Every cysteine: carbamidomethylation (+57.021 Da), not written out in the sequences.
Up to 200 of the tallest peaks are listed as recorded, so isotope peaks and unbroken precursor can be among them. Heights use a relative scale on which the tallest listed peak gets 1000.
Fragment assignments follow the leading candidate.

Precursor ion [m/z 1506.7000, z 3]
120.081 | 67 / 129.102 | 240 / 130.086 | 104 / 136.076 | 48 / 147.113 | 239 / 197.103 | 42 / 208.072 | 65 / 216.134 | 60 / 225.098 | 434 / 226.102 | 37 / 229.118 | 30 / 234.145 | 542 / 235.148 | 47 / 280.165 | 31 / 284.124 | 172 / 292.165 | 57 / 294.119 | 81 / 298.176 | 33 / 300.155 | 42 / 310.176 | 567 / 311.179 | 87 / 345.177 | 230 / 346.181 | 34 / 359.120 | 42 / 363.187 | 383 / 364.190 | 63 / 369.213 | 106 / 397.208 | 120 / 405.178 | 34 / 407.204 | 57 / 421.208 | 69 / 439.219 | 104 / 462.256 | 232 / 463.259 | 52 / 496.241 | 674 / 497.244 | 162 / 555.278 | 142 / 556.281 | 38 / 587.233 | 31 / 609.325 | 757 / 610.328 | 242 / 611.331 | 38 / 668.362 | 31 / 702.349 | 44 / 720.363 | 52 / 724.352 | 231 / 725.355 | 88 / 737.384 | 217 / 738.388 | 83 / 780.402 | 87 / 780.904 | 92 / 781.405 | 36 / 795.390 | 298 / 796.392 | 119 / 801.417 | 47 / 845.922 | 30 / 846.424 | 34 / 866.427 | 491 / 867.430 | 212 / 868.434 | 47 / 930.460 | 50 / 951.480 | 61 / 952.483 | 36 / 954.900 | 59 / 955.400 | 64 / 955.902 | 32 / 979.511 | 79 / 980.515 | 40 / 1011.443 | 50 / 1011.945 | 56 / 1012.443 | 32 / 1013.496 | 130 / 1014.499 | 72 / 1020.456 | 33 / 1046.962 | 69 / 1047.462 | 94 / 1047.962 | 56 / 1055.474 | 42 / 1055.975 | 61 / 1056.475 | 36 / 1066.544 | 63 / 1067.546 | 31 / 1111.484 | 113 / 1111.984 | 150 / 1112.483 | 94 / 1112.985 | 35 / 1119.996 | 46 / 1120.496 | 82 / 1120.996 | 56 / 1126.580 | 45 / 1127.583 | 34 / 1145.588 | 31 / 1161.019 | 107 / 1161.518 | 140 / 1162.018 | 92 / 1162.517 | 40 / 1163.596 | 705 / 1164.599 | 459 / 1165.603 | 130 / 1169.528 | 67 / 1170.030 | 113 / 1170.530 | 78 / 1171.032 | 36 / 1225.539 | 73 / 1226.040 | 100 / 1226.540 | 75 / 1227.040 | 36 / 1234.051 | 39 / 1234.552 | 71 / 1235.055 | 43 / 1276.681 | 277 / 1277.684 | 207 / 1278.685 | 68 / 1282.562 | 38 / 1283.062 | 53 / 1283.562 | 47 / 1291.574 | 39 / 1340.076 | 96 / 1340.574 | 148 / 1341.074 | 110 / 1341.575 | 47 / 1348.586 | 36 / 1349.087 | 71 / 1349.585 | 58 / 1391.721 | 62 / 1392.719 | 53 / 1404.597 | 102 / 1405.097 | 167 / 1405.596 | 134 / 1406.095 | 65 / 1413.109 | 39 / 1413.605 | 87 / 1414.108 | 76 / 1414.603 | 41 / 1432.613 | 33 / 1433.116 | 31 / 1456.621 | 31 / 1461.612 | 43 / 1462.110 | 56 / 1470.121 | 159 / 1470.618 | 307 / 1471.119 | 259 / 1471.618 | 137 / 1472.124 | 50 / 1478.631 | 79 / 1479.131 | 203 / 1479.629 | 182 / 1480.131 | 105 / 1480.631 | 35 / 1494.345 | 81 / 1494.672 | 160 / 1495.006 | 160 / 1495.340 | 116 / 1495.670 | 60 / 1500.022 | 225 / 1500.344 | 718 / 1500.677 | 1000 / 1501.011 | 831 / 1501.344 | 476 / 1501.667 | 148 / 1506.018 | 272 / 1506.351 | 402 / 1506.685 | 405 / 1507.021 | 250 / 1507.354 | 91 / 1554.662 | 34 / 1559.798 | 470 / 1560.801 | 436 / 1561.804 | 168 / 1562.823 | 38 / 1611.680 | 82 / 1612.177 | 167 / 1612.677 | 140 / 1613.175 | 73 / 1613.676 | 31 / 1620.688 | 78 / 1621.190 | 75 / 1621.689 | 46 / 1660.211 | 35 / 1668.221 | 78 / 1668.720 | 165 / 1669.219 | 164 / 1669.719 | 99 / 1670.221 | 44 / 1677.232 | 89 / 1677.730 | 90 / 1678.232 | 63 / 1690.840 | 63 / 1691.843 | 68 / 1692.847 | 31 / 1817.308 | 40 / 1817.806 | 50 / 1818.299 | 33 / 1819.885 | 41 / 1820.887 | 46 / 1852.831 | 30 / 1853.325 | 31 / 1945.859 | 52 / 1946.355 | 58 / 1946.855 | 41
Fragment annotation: 147.11 -> y1 +K, 234.15 -> y2 +S, 363.19 -> y3 +E, 462.26 -> y4 +V, 609.33 -> y5 +F, 724.35 -> y6 +D, 795.39 -> y7 +A, 866.43 -> y8 +A, 979.51 -> y9 +L, 1066.54 -> y10 +S, 1163.60 -> y11 +P, 1276.68 -> y12 +L, 1559.80 -> y15 +PAD, 780.40 -> y15^2+, 1013.50 -> b16^2+, 129.10 -> y1-H2O, 130.09 -> y1-NH3, 216.13 -> y2-H2O, 345.18 -> y3-H2O, 1145.59 -> y11-H2O, 197.10 -> internal SH-CO, 225.10 -> internal SH, 229.12 -> internal EV, 280.17 -> internal LPS-H2O, 284.12 -> internal PAD, 298.18 -> internal LPS, 300.16 -> internal AEV, 359.12 -> internal END, 369.21 -> internal PSLA, 397.21 -> internal PADL, 405.18 -> internal AADF, 555.28 -> internal PSLAAD, 120.08 -> Imm-F, 226.10 -> internal SH M+1, 235.15 -> y2 M+1, 346.18 -> y3-H2O M+1, 364.19 -> y3 M+1, 463.26 -> y4 M+1, 556.28 -> internal PSLAAD M+1, 610.33 -> y5 M+1, 611.33 -> y5 M+2, 725.36 -> y6 M+1, 780.90 -> y15^2+ M+1, 781.41 -> y15^2+ M+2, 796.39 -> y7 M+1, 867.43 -> y8 M+1, 868.43 -> y8 M+2, 980.52 -> y9 M+1, 1067.55 -> y10 M+1, 1164.60 -> y11 M+1, 1165.60 -> y11 M+2, 1277.68 -> y12 M+1, 1278.69 -> y12 M+2, 1560.80 -> y15 M+1, 1561.80 -> y15 M+2
Suggested sequence: LKECCEKPLLEKSHCIAEVENDEM(ox)PADLPSLAADFVESK 90%
Mods: oxidation on M24; Elemental formula: C192H309N49O68S4; Intensity explained: 37%; Backbone bonds with an ion: 14 of 38; Protein: Albumin (ALB, P02768); Neutral mass: 4517.078 Da

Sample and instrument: Species sampled: Homo sapiens. Protease used: trypsin. Precursor fragmentation: HCD.